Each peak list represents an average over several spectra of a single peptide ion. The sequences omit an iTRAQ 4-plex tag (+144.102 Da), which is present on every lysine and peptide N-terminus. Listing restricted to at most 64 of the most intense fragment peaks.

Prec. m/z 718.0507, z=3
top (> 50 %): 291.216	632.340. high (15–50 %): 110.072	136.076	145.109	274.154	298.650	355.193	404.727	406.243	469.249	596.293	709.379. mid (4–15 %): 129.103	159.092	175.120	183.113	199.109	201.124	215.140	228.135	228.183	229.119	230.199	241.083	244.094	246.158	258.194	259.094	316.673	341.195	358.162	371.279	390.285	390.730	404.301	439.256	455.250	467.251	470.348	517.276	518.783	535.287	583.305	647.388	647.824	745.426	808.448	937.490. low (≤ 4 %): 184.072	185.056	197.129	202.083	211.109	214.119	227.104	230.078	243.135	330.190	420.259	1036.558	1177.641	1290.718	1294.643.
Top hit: GQHEIVEVEEILPEDK
How sure: 0.99
Formula: C89[13C]6H154N22[15N]2O32 | Monoisotopic mass: 2151.1303 Da | Bond coverage: 14 of 15 | Stretches of unproven order: G1-Q2
Explained peaks: 110.072 immonium H, 145.109 tag ion, 199.109 internal PE-CO, 201.124 internal VE-CO, 211.109 internal VE-H2O, 215.140 internal EI-CO, 227.104 internal PE, 229.119 internal VE, 241.083 internal EE-H2O, 243.135 internal EI, 259.094 internal EE, 291.216 y1, 298.650 b4++, 316.673 y4++, 330.190 b2, 355.193 b5++, 358.162 internal EVE, 404.727 b6++, 406.243 y2, 439.256 a3, 467.251 b3, 469.249 b7++, 517.276 y3-H2O, 518.783 b8++, 535.287 y3, 583.305 b9++, 596.293 b4, 632.340 y4, 647.824 b10++, 709.379 b5, 745.426 y5, 808.448 b6, 937.490 b7, 1036.558 b8, 1294.643 b10

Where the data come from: The material is from Plasmodium falciparum. The experiment used HCD for fragmentation.